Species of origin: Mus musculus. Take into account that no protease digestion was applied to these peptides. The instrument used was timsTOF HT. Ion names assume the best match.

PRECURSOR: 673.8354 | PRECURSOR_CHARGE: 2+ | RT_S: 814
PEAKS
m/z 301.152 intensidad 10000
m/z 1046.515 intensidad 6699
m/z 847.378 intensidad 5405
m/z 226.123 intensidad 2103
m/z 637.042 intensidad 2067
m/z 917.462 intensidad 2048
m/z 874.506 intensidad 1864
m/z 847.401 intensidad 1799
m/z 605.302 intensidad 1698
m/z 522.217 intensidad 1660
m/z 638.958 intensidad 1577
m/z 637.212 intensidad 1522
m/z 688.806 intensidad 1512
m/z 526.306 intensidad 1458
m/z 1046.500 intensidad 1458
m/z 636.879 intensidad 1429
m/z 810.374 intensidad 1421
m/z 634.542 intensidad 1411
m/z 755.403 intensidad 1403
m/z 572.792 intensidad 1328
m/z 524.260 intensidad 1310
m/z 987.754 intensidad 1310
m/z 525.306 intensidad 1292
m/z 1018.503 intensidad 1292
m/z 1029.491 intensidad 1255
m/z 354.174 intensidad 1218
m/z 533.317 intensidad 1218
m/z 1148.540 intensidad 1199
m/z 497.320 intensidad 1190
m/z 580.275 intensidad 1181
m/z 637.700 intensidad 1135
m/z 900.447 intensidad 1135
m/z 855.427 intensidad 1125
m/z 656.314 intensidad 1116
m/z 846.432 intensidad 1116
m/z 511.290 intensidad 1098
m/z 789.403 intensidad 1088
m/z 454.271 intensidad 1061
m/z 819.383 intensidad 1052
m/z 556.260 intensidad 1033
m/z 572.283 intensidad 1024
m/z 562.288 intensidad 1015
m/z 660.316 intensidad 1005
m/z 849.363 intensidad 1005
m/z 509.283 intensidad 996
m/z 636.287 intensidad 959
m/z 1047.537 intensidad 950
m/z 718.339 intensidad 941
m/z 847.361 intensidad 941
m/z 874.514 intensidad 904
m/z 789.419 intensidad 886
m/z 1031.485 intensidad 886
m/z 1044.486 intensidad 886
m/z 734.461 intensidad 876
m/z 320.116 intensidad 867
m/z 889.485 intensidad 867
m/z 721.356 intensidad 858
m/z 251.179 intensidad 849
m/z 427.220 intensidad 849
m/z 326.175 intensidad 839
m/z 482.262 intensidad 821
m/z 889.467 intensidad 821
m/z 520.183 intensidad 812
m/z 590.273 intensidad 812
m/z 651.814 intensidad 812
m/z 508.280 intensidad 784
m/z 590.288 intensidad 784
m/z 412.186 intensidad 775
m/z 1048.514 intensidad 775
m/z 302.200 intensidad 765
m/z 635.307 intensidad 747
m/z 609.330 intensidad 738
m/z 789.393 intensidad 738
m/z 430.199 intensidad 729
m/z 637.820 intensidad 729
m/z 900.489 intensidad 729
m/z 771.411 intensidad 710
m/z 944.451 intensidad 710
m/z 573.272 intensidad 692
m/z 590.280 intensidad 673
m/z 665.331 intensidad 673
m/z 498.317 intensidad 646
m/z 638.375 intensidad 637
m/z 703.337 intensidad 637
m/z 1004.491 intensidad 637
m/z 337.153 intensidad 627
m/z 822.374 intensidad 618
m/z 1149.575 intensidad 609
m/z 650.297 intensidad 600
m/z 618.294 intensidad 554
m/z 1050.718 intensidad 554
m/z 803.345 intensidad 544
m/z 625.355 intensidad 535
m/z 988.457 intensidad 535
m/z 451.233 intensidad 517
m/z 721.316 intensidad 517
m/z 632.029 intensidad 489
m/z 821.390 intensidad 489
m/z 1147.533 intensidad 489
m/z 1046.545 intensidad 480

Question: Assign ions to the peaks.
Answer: 301.152 y(3); 326.175 internal PDI; 412.186 y(4)-H2O; 427.220 internal PDIT; 430.199 y(4); 454.271 internal KPDI; 508.280 b(5)-NH3; 525.306 b(5); 572.283 b(10)^2; 590.288 internal PDITY; 609.330 b(6)-NH3; 665.331 prec-NH3^2; 718.339 internal PDITYQ; 721.316 y(6); 771.411 b(7)-H2O; 789.419 b(7); 822.374 y(7); 889.485 a(8); 900.447 b(8)-NH3; 917.462 b(8); 1029.491 b(9)-NH3; 1046.515 b(9); 1147.533 y(10)

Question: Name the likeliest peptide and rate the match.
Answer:
1. AKPDITYQEPQG (prob. 99%)

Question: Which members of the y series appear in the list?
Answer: y3, y4, y6, y7 and y10.